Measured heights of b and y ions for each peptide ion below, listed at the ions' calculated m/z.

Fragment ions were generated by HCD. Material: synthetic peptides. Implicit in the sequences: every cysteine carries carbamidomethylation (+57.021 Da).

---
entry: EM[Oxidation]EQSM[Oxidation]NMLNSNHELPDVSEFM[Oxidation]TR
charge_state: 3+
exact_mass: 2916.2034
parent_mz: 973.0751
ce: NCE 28
mz: [175.119, 276.167, 277.085, 406.128, 534.186, 549.250, 570.270, 699.313, 738.843, 786.345, 839.380, 885.413, 896.402, 910.866, 952.944, 1000.440, 1018.464, 1075.486, 1097.493, 1149.003, 1174.477, 1192.519, 1210.577, 1256.549, 1321.070, 1339.620]
y: [5.8, 2.6, 26.2, 9.9, 6.1, 19.9, 9.6, 6.5, 5.9, 21.3, 17.9, 22.5, 42.1, 3.3, 35.8, 8.5, 17.7, 29.5, 100.0, 18.9, 3.9, 42.9, 19.4, 5.6, 17.7, 9.8]
ion: ["y1", "y2", "b2", "b3", "b4", "y9 2+", "y4", "y5", "y12 2+", "y6", "y14 2+", "y7", "y15 2+", "b15 2+", "y16 2+", "y8", "y17 2+", "y18 2+", "y9", "y19 2+", "b20 2+", "y20 2+", "y10", "y21 2+", "y22 2+", "y11"]

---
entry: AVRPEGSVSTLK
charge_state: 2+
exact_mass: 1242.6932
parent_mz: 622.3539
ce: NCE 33
mz: [147.113, 260.197, 327.214, 349.185, 361.245, 553.309, 691.398, 697.363, 796.431, 883.463, 917.494, 984.511, 1097.595]
y: [100.0, 29.4, 16.7, 7.9, 10.1, 12.3, 7.6, 26.3, 24.6, 23.7, 29.8, 72.0, 41.6]
ion: ["y1", "y2", "b3", "b7 2+", "y3", "b5", "y7", "b7", "b8", "b9", "y9", "b10", "b11"]

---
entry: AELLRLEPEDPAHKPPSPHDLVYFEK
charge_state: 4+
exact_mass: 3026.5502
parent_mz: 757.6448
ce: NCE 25
mz: [147.113, 201.087, 276.155, 314.171, 423.224, 565.295, 566.305, 574.293, 586.287, 621.325, 659.667, 685.356, 705.704, 714.862, 735.032, 736.381, 778.909, 781.741, 798.440, 800.428, 814.764, 825.483, 869.118, 913.467, 918.141, 931.483, 943.164, 961.156, 1051.578, 1166.605]
y: [10.9, 5.1, 3.0, 3.9, 2.9, 16.4, 3.2, 8.7, 3.9, 100.0, 19.4, 3.1, 11.1, 35.8, 14.2, 16.2, 8.9, 7.9, 5.0, 19.7, 3.7, 11.3, 7.8, 15.1, 5.5, 9.2, 11.0, 7.1, 12.0, 37.6]
ion: ["y1", "b2", "y2", "b3", "y3", "y14 3+", "b15 3+", "y9 2+", "y4", "y16 3+", "y17 3+", "y5", "b19 3+", "y12 2+", "y19 3+", "b13 2+", "y13 2+", "b21 3+", "y6", "b14 2+", "b22 3+", "b7", "b23 3+", "y7", "b24 3+", "y16 2+", "y24 3+", "b25 3+", "b9", "b10"]

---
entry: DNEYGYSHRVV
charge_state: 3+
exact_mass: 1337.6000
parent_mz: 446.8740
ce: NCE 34
mz: [118.086, 217.155, 230.077, 255.661, 299.177, 373.256, 380.709, 409.219, 490.751, 510.315, 597.347, 760.410, 817.432]
y: [74.1, 4.4, 100.0, 10.3, 27.7, 13.6, 15.5, 86.8, 16.5, 23.6, 62.4, 10.6, 24.1]
ion: ["y1", "y2", "b2", "y4 2+", "y5 2+", "y3", "y6 2+", "y7 2+", "y8 2+", "y4", "y5", "y6", "y7"]

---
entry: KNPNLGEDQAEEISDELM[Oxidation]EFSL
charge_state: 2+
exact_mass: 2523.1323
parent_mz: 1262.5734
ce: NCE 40
mz: [132.102, 219.134, 243.145, 340.198, 366.202, 454.241, 567.325, 598.781, 663.302, 719.844, 753.389, 868.416, 996.474, 1067.512, 1196.554, 1325.597, 1438.681]
y: [26.9, 100.0, 80.5, 12.7, 22.0, 39.3, 85.7, 31.6, 56.5, 14.7, 48.0, 76.0, 39.0, 43.1, 59.4, 65.2, 13.1]
ion: ["y1", "y2", "b2", "b3", "y3", "b4", "b5", "b11 2+", "b12 2+", "b13 2+", "b7", "b8", "b9", "b10", "b11", "b12", "b13"]

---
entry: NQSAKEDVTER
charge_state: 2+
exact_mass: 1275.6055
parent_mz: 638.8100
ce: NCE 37
mz: [175.119, 243.109, 304.162, 330.141, 401.178, 405.209, 438.725, 474.243, 504.278, 517.759, 529.273, 581.789, 619.305, 658.315, 748.347, 773.342, 876.442, 947.479, 1034.511, 1162.570]
y: [46.2, 57.8, 6.7, 12.6, 1.1, 19.5, 18.1, 6.2, 63.9, 18.8, 0.7, 4.7, 52.7, 1.3, 92.9, 3.5, 56.2, 56.0, 100.0, 1.2]
ion: ["y1", "b2", "y2", "b3", "b4", "y3", "y7 2+", "y8 2+", "y4", "y9 2+", "b5", "y10 2+", "y5", "b6", "y6", "b7", "y7", "y8", "y9", "y10"]

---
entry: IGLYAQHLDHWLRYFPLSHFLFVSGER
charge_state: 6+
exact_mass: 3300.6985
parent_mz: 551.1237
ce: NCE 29
mz: [171.113, 175.119, 181.095, 224.611, 274.145, 284.197, 304.162, 361.183, 448.215, 546.285, 547.283, 574.796, 589.801, 646.343, 646.356, 656.688, 694.352, 694.870, 718.714, 737.721, 764.401, 768.404, 783.408, 783.415, 802.743, 807.436, 832.431, 840.438, 870.125, 886.124, 954.504, 957.494, 1006.021, 1062.562, 1106.078]
y: [15.0, 7.5, 1.0, 9.4, 1.9, 3.6, 3.6, 33.9, 100.0, 2.8, 24.3, 1.0, 2.8, 5.9, 5.9, 1.1, 32.1, 1.8, 2.2, 4.4, 4.3, 1.2, 10.7, 10.7, 2.0, 13.0, 14.1, 1.9, 5.2, 2.0, 5.0, 1.6, 1.2, 1.6, 3.7]
ion: ["b2", "y1", "y3 2+", "y4 2+", "y5 2+", "b3", "y2", "y3", "y4", "y9 2+", "y5", "b10 2+", "y10 2+", "y11 2+", "b6", "y16 3+", "y6", "y12 2+", "y17 3+", "b18 3+", "y18 3+", "y13 2+", "b19 3+", "b7", "y19 3+", "y7", "b20 3+", "y20 3+", "b21 3+", "y21 3+", "y8", "b15 2+", "b16 2+", "b17 2+", "b18 2+"]